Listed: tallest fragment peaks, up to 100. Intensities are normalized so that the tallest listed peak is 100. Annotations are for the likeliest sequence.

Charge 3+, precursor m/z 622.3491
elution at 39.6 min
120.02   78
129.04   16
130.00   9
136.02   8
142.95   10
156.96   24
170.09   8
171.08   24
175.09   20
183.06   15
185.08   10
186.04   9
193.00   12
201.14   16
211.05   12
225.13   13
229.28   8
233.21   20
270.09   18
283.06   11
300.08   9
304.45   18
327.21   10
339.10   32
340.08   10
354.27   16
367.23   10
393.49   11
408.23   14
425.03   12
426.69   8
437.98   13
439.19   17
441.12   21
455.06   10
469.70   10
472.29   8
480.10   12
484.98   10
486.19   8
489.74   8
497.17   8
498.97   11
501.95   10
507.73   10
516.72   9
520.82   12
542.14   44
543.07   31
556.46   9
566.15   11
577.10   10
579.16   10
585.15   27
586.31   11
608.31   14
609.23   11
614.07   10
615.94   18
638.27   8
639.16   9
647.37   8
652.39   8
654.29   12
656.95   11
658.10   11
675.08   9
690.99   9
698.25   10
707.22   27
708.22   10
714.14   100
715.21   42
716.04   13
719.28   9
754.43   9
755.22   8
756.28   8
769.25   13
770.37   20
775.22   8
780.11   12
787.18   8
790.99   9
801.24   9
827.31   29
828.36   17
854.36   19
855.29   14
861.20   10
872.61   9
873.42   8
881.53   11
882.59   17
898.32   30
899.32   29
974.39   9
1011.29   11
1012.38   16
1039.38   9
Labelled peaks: 175.09: y1, 170.09: y2 2+, 542.14: y4, 714.14: y6, 827.31: y7, 898.32: y8, 171.08: b2, 270.09: b3, 608.31: b6, 854.36: b8, 690.99: b14 2+, 156.96: y1-H2O, 639.16: y5-H2O, 497.17: y9-H2O 2+, 339.10: a4, 120.02: imm. F, 136.02: imm. Y, 715.21: y6 iso1, 828.36: y7 iso1
Peptide matches:
#1 LGVPIQVFIAIGDGFYR (99%)
Elemental formula: C90H137N21O22
Monoisotopic mass: 1864.0247 Da
Precursor mass error: +0.4 ppm
Intensity explained: 35%
Cleavages seen: 11 of 16
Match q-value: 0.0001
Protein: RE13646p (PNKP, Q8MZ20)
Protein's organism: Drosophila melanogaster

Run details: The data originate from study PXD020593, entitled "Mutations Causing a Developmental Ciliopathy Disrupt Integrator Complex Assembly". Species listed for the study: Drosophila melanogaster and Homo sapiens. Conditions of this sample: strain: S2. The digestion used trypsin. These spectra were measured on Orbitrap Fusion. The fragment scans are low resolution (about ±0.5 m/z).